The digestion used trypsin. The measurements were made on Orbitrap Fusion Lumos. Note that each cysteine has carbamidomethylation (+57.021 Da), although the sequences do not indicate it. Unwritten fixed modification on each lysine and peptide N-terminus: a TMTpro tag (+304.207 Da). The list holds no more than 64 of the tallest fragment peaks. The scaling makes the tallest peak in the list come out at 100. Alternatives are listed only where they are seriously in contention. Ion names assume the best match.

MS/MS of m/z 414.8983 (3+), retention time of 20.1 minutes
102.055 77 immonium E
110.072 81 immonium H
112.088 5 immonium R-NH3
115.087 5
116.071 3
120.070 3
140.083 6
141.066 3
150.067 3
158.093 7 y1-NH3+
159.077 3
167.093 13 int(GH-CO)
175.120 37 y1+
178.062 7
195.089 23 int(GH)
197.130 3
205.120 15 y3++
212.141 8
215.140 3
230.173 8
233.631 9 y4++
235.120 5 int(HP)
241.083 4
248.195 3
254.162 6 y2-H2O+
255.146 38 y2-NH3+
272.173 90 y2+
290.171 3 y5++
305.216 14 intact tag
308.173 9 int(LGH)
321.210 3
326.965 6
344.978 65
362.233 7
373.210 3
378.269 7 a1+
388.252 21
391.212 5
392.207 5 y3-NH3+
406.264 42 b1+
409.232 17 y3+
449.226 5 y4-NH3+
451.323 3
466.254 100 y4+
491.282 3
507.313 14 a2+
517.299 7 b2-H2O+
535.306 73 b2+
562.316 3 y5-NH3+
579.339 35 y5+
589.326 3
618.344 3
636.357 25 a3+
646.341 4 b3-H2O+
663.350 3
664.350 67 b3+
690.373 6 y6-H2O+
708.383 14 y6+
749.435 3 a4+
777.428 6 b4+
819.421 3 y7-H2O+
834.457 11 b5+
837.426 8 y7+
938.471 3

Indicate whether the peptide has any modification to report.
No.

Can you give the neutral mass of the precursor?
In daltons, 1241.673, from (m/z − 1.00728) × 3.

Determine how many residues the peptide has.
Peptide length = 8 residues.

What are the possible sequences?
TEELGHPR
Match confidence: 99%

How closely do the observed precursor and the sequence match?
The theoretical value, m/z 414.8969, yields a relative error of +3.4 ppm.

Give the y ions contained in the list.
y1, y2, y3, y4, y5, y6 and y7.

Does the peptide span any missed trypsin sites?
No missed cleavages.